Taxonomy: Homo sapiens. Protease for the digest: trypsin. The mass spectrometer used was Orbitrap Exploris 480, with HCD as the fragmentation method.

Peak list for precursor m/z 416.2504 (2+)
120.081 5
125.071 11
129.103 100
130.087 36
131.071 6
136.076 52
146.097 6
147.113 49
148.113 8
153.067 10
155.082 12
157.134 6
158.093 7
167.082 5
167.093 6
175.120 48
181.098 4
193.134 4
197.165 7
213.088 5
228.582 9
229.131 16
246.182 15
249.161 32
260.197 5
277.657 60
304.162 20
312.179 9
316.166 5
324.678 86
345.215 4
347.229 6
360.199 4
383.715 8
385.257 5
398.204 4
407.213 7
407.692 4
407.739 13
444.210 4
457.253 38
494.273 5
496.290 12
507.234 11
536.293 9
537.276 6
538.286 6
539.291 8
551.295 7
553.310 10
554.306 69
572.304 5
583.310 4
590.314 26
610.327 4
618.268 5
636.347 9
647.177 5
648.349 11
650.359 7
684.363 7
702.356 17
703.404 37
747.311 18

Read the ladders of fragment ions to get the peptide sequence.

Since the precursor at m/z 416.2504 has charge 2+, its neutral mass is 830.486 Da.

In the y series, reading runs from the C-terminus and begins at water plus a proton (19.018):
y1 147.113: +128.095 = K
y2 260.197: +113.084 = L/I
y3 347.229: +87.032 = S
y5 590.314: +243.085 = a mass that would fit D + Q, or E + N, or G + W
y6 703.404: +113.090 = L/I
End of the y ladder to MH+: 128.09 = K

What the steps support is KL(243.085 Da)SLK; they leave the rest open. Leu and Ile weigh the same, so both are written L.

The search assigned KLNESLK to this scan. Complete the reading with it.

243.085 Da is NE, whose residues add up to 243.086.
Its calculated mass is 830.486 Da, and the precursor gives 830.486.

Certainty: 98%
Assigned peaks:
147.113: y1
260.197: y2
347.229: y3
590.314: y5
703.404: y6
572.304: b5
129.103: y1-H2O
130.087: y1-NH3
407.739: precursor-NH3++